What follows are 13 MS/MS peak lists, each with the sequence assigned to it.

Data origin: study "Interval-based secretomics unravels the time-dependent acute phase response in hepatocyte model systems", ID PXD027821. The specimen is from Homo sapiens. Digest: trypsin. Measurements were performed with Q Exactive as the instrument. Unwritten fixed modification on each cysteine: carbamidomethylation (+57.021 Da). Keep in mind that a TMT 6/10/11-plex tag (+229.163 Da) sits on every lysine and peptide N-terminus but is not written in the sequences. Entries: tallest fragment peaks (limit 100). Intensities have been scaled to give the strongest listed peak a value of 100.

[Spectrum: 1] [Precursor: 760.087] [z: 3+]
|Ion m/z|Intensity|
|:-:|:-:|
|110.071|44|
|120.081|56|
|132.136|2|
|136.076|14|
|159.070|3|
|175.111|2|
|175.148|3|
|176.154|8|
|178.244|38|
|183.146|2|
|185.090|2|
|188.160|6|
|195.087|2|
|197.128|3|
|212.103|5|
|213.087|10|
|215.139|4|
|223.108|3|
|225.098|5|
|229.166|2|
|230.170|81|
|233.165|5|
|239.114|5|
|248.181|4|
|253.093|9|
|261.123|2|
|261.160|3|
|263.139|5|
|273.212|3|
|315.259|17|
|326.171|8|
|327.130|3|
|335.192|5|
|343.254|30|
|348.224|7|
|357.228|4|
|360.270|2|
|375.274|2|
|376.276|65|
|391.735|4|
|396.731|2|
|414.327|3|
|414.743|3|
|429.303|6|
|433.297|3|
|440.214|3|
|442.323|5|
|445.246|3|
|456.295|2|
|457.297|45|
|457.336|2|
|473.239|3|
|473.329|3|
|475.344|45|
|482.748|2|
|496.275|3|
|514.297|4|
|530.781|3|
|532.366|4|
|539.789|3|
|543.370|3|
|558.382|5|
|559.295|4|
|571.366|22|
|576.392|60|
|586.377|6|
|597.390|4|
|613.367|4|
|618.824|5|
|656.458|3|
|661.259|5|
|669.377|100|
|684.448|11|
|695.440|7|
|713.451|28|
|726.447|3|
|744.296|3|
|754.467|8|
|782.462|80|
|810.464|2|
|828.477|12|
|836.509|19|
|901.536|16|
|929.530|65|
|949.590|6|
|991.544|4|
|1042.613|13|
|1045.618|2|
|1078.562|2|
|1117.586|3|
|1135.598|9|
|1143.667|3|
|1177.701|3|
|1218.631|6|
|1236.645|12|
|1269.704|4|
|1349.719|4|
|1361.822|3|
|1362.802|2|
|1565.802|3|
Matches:
1. LNPDLFITGSYDHTVK (confidence 99%)
PTMs: only the fixed ones
Elemental formula: C99[13C]8H166N22[15N]2O30
Taxon: Homo sapiens
Ion assignments:
376.276,y1
475.344,y2
576.392,y3
713.451,y4
357.228,y4^2+
828.477,y5
414.743,y5^2+
991.544,y6
496.275,y6^2+
539.789,y7^2+
1135.598,y8
1236.645,y9
618.824,y9^2+
1349.719,y10
343.254,b1
457.297,b2
669.377,b4
782.462,b5
929.530,b6
1042.613,b7
1143.667,b8
1565.802,b12
457.336,y2-H2O
558.382,y3-H2O
695.440,y4-H2O
348.224,y4-H2O^2+
810.464,y5-H2O
530.781,y7-H2O^2+
1117.586,y8-H2O
559.295,y8-H2O^2+
1218.631,y9-H2O
1269.704,b10-H2O
315.259,a1
429.303,a2
754.467,a5
901.536,a6
185.090,int(PD-CO)
197.128,int(IT-H2O)
212.103,int(NP)
213.087,int(PD)
215.139,int(IT)
225.098,int(DH-CO)
233.165,int(LF-CO)
239.114,int(HT)
253.093,int(DH)
261.160,int(LF)
326.171,int(PDL)
327.130,int(NPD)
440.214,int(NPDL)
473.239,int(PDLF)
110.071,Imm-H
120.081,Imm-F
136.076,Imm-Y
230.170,intact tag

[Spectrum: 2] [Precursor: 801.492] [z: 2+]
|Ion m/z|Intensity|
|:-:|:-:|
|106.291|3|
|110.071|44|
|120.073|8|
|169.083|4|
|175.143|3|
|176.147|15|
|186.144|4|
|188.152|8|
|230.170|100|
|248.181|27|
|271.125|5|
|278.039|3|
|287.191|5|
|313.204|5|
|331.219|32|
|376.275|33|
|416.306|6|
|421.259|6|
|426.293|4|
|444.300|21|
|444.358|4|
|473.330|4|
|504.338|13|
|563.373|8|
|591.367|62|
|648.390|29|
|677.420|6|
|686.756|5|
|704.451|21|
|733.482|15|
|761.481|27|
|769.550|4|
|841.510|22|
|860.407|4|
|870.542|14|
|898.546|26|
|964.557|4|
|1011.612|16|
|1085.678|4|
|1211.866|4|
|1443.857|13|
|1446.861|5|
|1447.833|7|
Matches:
1. TLFGLHLSQK (confidence 99%)
PTMs: only the fixed ones
Elemental formula: C69[13C]8H126N16[15N]2O18
Taxon: Homo sapiens
Ion assignments:
376.275,y1
504.338,y2
704.451,y4
841.510,y5
421.259,y5^2+
331.219,b1
444.300,b2
591.367,b3
648.390,b4
761.481,b5
898.546,b6
1011.612,b7
426.293,b2-H2O
416.306,a2
563.373,a3
733.482,a5
870.542,a6
110.071,Imm-H
230.170,intact tag

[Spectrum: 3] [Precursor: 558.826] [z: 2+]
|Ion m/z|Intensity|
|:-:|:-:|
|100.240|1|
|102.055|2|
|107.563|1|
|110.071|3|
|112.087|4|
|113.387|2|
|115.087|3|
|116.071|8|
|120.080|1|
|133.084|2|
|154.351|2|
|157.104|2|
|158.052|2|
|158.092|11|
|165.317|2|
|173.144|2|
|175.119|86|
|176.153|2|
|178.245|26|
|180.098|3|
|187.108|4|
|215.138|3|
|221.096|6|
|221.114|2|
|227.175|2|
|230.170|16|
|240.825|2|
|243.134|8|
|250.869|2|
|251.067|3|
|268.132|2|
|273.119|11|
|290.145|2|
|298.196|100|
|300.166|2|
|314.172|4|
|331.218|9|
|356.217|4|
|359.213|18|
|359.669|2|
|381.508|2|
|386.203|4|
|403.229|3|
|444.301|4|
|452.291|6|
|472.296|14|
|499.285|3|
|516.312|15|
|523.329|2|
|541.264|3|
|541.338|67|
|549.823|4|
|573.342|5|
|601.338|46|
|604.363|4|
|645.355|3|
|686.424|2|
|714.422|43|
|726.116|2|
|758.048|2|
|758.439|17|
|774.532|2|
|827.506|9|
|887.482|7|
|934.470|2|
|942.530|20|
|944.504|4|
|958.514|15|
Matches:
1. ELELLDR (confidence 99%)
PTMs: only the fixed ones
Elemental formula: C46[13C]4H86N11[15N]O16
Taxon: Homo sapiens
Ion assignments:
175.119,y1
290.145,y2
403.229,y3
516.312,y4
645.355,y5
758.439,y6
359.213,b1
472.296,b2
601.338,b3
714.422,b4
827.506,b5
942.530,b6
158.092,y1-NH3
273.119,y2-NH3
386.203,y3-NH3
499.285,y4-NH3
331.218,a1
444.301,a2
573.342,a3
686.424,a4
549.823,parent-H2O^2+
215.138,int(LE-CO)
227.175,int(LL)
243.134,int(LE)
356.217,int(LEL)
102.055,Imm-E
112.087,Imm-R-NH3
230.170,intact tag

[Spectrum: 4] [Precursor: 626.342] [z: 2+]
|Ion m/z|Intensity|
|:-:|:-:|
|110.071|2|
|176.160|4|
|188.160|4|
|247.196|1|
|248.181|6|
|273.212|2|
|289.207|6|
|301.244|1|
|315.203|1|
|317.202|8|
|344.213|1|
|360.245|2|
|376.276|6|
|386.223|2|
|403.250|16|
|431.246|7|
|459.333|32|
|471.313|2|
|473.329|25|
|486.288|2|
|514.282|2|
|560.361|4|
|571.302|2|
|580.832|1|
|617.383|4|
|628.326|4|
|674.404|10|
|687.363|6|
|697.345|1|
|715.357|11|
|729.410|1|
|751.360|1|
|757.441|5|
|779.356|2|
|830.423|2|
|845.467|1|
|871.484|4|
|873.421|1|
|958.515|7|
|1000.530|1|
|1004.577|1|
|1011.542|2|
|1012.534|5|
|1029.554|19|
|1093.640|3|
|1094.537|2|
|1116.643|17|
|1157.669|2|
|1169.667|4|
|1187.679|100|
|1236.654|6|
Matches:
1. SNM[Oxidation]GGSPK (confidence 99%)
PTMs: oxidation on M3
Elemental formula: C46[13C]8H92N12[15N]2O17S
Taxon: Homo sapiens
Ion assignments:
376.276,y1
473.329,y2
560.361,y3
617.383,y4
674.404,y5
317.202,b1
431.246,b2
779.356,b6
757.441,y6-CH4SO
871.484,y7-CH4SO
514.282,b3-CH4SO
571.302,b4-CH4SO
628.326,b5-CH4SO
715.357,b6-CH4SO
289.207,a1
403.250,a2
751.360,a6

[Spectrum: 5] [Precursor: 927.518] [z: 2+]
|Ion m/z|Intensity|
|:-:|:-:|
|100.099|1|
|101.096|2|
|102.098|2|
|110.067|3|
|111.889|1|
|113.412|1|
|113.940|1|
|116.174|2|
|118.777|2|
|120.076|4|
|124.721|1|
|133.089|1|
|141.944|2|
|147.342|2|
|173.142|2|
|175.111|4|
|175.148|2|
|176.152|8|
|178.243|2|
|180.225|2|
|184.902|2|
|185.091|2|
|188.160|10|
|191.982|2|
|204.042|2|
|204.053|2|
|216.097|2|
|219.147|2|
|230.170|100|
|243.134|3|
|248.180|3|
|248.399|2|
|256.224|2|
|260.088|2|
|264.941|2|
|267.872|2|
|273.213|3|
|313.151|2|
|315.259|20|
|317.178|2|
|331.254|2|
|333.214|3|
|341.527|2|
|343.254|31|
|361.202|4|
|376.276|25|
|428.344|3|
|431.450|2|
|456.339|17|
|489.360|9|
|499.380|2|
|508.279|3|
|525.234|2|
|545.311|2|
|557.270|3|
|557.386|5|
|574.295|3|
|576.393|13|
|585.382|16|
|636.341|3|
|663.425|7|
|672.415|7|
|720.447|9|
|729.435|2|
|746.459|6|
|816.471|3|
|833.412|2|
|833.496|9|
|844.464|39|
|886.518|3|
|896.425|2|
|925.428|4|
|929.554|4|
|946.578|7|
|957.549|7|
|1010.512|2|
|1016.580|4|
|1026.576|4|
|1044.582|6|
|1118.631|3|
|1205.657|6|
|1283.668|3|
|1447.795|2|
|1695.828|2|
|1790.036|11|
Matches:
1. LLESGDLSM[Oxidation]SSIK (confidence 99%)
PTMs: oxidation on M9
Elemental formula: C74[13C]8H142N16[15N]2O27S
Taxon: Homo sapiens
Ion assignments:
376.276,y1
489.360,y2
576.393,y3
663.425,y4
343.254,b1
456.339,b2
585.382,b3
672.415,b4
729.435,b5
844.464,b6
957.549,b7
1044.582,b8
746.459,y5-CH4SO
833.496,y6-CH4SO
946.578,y7-CH4SO
1118.631,y9-CH4SO
1205.657,y10-CH4SO
1447.795,y12-CH4SO
1026.576,b8-H2O
315.259,a1
428.344,a2
557.386,a3
816.471,a6
929.554,a7
1016.580,a8
243.134,int(LE)
260.088,int(SGD)
230.170,intact tag

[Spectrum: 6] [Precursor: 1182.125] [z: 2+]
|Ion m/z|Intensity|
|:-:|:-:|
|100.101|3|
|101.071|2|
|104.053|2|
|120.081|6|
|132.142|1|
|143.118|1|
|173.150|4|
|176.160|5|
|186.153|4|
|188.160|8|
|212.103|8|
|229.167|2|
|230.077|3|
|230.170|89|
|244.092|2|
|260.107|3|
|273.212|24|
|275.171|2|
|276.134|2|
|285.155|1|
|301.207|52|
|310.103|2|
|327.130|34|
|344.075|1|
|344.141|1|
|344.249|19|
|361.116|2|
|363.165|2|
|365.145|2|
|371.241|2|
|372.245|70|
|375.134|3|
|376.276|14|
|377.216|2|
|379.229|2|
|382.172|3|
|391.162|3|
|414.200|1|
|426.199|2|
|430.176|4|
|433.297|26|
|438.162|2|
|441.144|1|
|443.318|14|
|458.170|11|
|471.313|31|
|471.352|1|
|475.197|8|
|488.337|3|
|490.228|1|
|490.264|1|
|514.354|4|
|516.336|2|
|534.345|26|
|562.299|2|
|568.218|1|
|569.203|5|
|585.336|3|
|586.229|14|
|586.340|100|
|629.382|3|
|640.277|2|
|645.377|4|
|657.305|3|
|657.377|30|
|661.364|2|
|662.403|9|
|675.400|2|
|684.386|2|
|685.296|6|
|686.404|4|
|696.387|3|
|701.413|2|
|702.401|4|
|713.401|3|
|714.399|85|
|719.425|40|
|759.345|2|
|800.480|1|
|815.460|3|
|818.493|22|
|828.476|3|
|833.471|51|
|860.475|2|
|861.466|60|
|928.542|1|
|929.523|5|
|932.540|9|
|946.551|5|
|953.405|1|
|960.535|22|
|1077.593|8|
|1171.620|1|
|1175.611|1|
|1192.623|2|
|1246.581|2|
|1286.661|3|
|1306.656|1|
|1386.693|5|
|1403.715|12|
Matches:
1. AAVDAGFVPNDMQVGQTGK (confidence 99%)
PTMs: only the fixed ones
Elemental formula: C97[13C]8H169N25[15N]2O32S
Taxon: Homo sapiens
Ion assignments:
376.276,y1
433.297,y2
534.345,y3
662.403,y4
719.425,y5
818.493,y6
946.551,y7
1077.593,y8
1192.623,y9
1306.656,y10
1403.715,y11
301.207,b1
372.245,b2
471.313,b3
586.340,b4
657.377,b5
714.399,b6
861.466,b7
960.535,b8
1171.620,b10
1286.661,b11
516.336,y3-H2O
645.377,y4-NH3
701.413,y5-H2O
702.401,y5-NH3
800.480,y6-H2O
928.542,y7-H2O
929.523,y7-NH3
1386.693,y11-NH3
696.387,b6-H2O
273.212,a1
344.249,a2
443.318,a3
629.382,a5
686.404,a6
833.471,a7
932.540,a8
212.103,int(PN)
230.077,int(ND)
244.092,int(DAG)
260.107,int(MQ)
276.134,int(AGF)
285.155,int(QVG)
327.130,int(PND)
361.116,int(NDM)
375.134,int(DMQ)
391.162,int(DAGF)
426.199,int(VPND)
458.170,int(PNDM)
586.229,int(PNDMQ)
685.296,int(PNDMQV)
101.071,Imm-Q
104.053,Imm-M
120.081,Imm-F
230.170,intact tag

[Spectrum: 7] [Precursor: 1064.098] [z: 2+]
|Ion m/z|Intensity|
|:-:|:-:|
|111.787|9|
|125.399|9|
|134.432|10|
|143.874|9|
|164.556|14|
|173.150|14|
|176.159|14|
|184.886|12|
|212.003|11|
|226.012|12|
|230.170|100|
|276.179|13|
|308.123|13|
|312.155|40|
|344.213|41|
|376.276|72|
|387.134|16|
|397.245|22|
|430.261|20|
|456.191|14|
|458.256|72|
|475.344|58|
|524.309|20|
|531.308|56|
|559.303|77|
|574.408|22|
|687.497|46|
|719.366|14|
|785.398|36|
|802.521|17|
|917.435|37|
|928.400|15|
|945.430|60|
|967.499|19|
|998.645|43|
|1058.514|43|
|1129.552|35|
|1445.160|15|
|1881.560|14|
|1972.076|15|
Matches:
1. NNTPECLAPVDLVVK (confidence 99%)
PTMs: only the fixed ones
Elemental formula: C88[13C]8H161N21[15N]2O28S
Taxon: Homo sapiens
Ion assignments:
376.276,y1
475.344,y2
574.408,y3
687.497,y4
802.521,y5
998.645,y7
344.213,b1
458.256,b2
559.303,b3
785.398,b5
945.430,b6
1058.514,b7
1129.552,b8
928.400,b6-NH3
430.261,a2
531.308,a3
917.435,a6
312.155,int(PVD)
387.134,int(PEC)
524.309,int(PVDLV)
230.170,intact tag

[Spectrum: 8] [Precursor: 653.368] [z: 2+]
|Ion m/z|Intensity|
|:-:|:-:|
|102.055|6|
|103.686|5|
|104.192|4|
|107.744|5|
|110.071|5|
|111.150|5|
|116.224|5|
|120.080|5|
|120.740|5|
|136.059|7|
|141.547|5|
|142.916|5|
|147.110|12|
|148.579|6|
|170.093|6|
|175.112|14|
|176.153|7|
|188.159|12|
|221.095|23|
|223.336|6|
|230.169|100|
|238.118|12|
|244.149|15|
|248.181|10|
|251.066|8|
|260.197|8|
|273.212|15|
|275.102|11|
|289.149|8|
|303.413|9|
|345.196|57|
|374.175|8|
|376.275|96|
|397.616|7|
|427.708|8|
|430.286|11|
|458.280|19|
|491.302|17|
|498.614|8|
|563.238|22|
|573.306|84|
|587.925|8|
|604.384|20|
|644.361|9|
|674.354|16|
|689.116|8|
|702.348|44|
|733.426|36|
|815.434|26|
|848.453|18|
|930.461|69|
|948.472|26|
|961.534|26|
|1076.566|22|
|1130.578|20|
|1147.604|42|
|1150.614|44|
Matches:
1. DLDELDK (confidence 99%)
PTMs: only the fixed ones
Elemental formula: C51[13C]8H98N10[15N]2O20
Taxon: Homo sapiens
Ion assignments:
376.275,y1
491.302,y2
604.384,y3
733.426,y4
848.453,y5
961.534,y6
345.196,b1
458.280,b2
573.306,b3
702.348,b4
815.434,b5
930.461,b6
430.286,a2
674.354,a4
644.361,parent-H2O^2+
102.055,Imm-E
230.169,intact tag

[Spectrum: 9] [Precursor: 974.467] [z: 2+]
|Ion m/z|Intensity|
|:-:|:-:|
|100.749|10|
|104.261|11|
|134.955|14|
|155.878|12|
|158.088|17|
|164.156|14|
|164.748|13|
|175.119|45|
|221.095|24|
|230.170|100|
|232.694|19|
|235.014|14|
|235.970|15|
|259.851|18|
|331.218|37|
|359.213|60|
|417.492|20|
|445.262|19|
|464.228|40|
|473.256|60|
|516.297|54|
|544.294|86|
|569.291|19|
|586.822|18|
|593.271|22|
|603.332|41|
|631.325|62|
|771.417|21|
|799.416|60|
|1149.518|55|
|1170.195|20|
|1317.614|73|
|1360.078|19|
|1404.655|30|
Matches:
1. ENASPAPGTTAEEAMSR (confidence 99%)
PTMs: only the fixed ones
Elemental formula: C76[13C]4H131N22[15N]O31S
Taxon: Homo sapiens
Ion assignments:
175.119,y1
464.228,y4
593.271,y5
1149.518,y11
1317.614,y13
1404.655,y14
359.213,b1
473.256,b2
544.294,b3
631.325,b4
799.416,b6
331.218,a1
445.262,a2
516.297,a3
603.332,a4
771.417,a6
230.170,intact tag

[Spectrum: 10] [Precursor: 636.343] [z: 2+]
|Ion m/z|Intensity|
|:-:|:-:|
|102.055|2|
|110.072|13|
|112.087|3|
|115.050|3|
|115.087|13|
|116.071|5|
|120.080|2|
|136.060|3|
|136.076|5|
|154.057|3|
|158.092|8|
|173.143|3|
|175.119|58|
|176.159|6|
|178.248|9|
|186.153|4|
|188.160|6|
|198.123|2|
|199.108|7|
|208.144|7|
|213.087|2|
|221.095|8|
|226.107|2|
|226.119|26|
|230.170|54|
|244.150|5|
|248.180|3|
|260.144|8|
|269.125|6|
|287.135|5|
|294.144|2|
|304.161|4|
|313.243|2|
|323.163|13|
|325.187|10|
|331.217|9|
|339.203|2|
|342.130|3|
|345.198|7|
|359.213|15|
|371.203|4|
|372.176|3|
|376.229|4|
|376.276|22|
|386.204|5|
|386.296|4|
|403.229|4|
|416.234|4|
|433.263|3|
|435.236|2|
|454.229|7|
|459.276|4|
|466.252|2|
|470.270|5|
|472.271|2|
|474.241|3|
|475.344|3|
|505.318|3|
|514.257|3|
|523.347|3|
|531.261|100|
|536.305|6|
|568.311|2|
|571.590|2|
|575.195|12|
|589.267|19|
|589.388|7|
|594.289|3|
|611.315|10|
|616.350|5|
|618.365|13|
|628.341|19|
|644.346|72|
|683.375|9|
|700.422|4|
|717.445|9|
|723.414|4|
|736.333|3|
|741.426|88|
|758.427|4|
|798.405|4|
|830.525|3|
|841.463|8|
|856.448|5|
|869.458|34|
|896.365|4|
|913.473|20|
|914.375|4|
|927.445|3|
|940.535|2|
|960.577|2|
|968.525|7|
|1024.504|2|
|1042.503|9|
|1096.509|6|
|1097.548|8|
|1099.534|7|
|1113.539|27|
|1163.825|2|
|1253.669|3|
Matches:
1. EGDLPQVER (confidence 99%)
PTMs: only the fixed ones
Elemental formula: C51[13C]4H91N14[15N]O19
Taxon: Homo sapiens
Ion assignments:
175.119,y1
304.161,y2
403.229,y3
628.341,y5
741.426,y6
856.448,y7
913.473,y8
359.213,b1
416.234,b2
531.261,b3
644.346,b4
869.458,b6
968.525,b7
158.092,y1-NH3
287.135,y2-NH3
386.204,y3-NH3
514.257,y4-NH3
611.315,y5-NH3
723.414,y6-H2O
331.217,a1
616.350,a4
841.463,a6
940.535,a7
198.123,int(PQ-CO)
226.119,int(PQ)
325.187,int(PQV)
339.203,int(LPQ)
454.229,int(DLPQ)
102.055,Imm-E
112.087,Imm-R-NH3
230.170,intact tag

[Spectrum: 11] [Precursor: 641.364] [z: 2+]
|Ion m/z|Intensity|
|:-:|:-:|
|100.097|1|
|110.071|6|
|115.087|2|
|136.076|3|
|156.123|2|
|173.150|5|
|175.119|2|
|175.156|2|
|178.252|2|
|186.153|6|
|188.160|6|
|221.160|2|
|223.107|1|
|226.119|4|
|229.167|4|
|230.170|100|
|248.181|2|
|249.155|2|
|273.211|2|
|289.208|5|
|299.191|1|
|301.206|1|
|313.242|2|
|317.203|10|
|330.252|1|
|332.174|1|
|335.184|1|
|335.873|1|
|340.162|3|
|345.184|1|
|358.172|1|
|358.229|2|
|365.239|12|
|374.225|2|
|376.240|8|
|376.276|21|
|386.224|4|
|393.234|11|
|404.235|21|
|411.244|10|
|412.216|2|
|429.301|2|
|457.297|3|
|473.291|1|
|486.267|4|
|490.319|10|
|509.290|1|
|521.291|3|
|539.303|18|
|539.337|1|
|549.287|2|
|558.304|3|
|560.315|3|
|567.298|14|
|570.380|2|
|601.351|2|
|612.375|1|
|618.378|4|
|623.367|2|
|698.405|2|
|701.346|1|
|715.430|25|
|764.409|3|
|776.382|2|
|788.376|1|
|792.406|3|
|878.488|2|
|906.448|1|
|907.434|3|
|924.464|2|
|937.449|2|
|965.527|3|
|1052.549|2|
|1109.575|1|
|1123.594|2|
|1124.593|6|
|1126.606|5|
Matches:
1. SSYPQNK (confidence 99%)
PTMs: only the fixed ones
Elemental formula: C51[13C]8H94N12[15N]2O17
Taxon: Homo sapiens
Ion assignments:
376.276,y1
490.319,y2
618.378,y3
715.430,y4
878.488,y5
965.527,y6
317.203,b1
404.235,b2
567.298,b3
792.406,b5
906.448,b6
473.291,y2-NH3
601.351,y3-NH3
698.405,y4-NH3
386.224,b2-H2O
549.287,b3-H2O
289.208,a1
376.240,a2
539.303,a3
340.162,int(PQN)
136.076,Imm-Y
230.170,intact tag

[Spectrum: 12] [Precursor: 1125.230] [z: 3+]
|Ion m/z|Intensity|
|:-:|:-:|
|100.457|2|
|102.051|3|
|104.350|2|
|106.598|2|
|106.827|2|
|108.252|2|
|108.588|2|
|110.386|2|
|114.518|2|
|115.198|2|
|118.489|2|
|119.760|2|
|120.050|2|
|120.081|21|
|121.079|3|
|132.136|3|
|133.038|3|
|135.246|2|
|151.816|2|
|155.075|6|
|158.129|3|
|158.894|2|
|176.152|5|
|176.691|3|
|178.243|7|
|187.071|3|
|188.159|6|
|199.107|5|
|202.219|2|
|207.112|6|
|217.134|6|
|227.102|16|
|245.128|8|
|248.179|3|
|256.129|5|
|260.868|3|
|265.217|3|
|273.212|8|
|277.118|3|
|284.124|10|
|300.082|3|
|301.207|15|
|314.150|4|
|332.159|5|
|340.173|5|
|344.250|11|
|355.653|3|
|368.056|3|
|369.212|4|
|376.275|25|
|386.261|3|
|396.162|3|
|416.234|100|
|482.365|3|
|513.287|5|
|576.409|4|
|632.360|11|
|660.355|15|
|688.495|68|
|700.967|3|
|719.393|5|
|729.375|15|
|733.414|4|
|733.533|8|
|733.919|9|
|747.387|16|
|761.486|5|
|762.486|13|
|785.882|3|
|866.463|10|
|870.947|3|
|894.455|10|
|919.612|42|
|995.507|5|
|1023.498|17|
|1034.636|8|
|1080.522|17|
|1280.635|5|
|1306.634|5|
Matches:
1. ADPFSFEGPEIVDCDGCTIDWKK (confidence 99%)
PTMs: only the fixed ones
Elemental formula: C142[13C]12H232N31[15N]3O46S2
Taxon: Homo sapiens
Ion assignments:
376.275,y1
733.533,y2
919.612,y3
1034.636,y4
733.414,y8^2+
870.947,y10^2+
301.207,b1
416.234,b2
513.287,b3
660.355,b4
747.387,b5
894.455,b6
1023.498,b7
1080.522,b8
729.375,b5-H2O
273.212,a1
632.360,a4
719.393,a5
866.463,a6
995.507,a7
187.071,int(EG)
199.107,int(PE-CO)
217.134,int(PF-CO)
227.102,int(PE)
245.128,int(PF)
277.118,int(FE)
284.124,int(EGP)
314.150,int(PFS-H2O)
332.159,int(PFS)
120.081,Imm-F

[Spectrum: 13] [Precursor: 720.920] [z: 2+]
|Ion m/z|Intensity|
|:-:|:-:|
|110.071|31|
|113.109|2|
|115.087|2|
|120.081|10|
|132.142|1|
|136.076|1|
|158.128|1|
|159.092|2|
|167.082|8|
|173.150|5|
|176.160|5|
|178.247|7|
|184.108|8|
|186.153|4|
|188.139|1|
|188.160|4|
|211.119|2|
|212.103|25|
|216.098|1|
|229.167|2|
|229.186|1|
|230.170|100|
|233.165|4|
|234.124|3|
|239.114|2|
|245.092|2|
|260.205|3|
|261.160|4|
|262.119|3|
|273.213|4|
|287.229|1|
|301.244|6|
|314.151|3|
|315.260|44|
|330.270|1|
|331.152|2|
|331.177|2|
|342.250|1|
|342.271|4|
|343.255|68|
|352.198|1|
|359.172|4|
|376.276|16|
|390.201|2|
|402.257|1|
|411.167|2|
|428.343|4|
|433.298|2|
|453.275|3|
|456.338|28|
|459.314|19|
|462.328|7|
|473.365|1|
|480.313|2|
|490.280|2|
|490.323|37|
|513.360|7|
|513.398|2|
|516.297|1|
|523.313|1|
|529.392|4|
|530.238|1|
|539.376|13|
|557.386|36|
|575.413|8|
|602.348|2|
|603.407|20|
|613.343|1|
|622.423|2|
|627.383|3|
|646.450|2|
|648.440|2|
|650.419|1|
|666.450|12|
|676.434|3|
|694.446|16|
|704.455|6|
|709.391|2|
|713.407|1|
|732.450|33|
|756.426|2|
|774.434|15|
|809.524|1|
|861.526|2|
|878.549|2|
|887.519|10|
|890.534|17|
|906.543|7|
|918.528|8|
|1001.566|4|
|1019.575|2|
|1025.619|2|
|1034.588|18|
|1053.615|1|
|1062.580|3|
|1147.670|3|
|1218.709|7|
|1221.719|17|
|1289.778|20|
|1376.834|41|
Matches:
1. IFIEWM[Oxidation]K (confidence 99%)
PTMs: oxidation on M6
Elemental formula: C64[13C]8H111N11[15N]2O15S
Taxon: Homo sapiens
Ion assignments:
376.276,y1
523.313,y2
709.391,y3
343.255,b1
490.323,b2
603.407,b3
732.450,b4
918.528,b5
459.314,y2-CH4SO
774.434,y4-CH4SO
887.519,y5-CH4SO
1034.588,y6-CH4SO
1001.566,b6-CH4SO
315.260,a1
462.328,a2
575.413,a3
704.455,a4
890.534,a5
390.201,int(FIE)
120.081,Imm-F
159.092,Imm-W
230.170,intact tag